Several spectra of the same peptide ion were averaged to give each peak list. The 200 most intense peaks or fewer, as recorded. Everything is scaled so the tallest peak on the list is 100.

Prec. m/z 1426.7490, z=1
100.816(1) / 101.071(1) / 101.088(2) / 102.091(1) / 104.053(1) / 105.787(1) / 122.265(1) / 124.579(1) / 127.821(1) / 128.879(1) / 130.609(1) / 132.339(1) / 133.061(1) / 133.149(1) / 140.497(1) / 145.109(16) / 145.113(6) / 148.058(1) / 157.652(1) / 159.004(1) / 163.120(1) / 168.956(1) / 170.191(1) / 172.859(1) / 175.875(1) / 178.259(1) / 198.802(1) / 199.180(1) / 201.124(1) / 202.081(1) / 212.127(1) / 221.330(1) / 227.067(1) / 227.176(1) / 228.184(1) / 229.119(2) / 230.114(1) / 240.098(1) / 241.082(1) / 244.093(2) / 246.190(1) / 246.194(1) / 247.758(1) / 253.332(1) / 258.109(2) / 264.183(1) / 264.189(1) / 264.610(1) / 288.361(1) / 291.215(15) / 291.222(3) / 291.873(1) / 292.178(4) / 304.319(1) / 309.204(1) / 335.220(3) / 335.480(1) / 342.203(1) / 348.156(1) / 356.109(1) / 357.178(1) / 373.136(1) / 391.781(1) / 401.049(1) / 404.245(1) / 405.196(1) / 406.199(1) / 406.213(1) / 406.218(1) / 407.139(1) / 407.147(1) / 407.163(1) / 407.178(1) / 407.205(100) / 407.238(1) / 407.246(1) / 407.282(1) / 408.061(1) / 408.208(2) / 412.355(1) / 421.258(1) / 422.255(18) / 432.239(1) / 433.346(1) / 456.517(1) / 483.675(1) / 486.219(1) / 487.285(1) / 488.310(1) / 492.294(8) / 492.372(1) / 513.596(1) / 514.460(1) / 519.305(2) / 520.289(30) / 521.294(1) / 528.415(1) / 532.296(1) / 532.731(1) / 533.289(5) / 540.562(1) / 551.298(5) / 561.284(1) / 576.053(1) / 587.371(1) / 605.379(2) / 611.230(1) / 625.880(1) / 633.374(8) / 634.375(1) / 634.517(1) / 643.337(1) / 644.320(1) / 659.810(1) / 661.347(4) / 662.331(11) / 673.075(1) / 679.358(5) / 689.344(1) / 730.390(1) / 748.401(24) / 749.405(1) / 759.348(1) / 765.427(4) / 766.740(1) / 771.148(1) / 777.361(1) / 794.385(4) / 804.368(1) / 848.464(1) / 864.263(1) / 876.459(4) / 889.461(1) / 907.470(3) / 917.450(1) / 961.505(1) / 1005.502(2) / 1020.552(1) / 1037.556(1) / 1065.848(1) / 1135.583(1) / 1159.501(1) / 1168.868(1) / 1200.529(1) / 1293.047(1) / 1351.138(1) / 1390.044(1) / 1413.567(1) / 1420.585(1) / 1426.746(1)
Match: [+144.1021]-FDILDQEMK[+144.1021], 99%
Mods: an iTRAQ 4-plex tag on the N-terminus and an iTRAQ 4-plex tag on K9; Elemental formula: C58[13C]6H103N13[15N]2O19S; Theoretical neutral mass: 1425.7417 Da; Intensity explained: 83%; Bond coverage: 8 of 8; Order not fixed by the main ion series: none
Fragment annotation: b2 = 407.205, b3 = 520.289, b5 = 748.401, y2 = 422.255, cleaved tag = 145.109, y1 = 291.215, y4-NH3 = 662.331, b4 = 633.374, a3 = 492.294, y4 = 679.358, y3-H2O = 533.289, y3 = 551.298, b6 = 876.459, y5 = 794.385, y4-H2O = 661.347, b1 = 292.178, y6 = 907.470, a4 = 605.379, b7 = 1005.502, internal DQ = 244.093, internal QE = 258.109, internal DI = 229.119, internal DQE = 373.136, a1 = 264.183, y7 = 1020.552, internal DI-CO = 201.124, internal LDQ = 357.178, precursor = 1426.746, internal QE-CO = 230.114, a6 = 848.464, b3 M+1 = 521.294, internal DIL = 342.203, b5 M+1 = 749.405, internal IL = 227.176, y8 = 1135.583, y2-H2O = 404.245, internal QE-H2O = 240.098, y5-NH3 = 777.361, b5-H2O = 730.390, internal LDQE = 486.219, y6-H2O = 889.461, immonium M = 104.053, immonium Q = 101.071, internal IL-CO = 199.180, b4 M+1 = 634.375

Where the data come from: The sample under study is from Plasmodium falciparum. Fragmentation mode: HCD.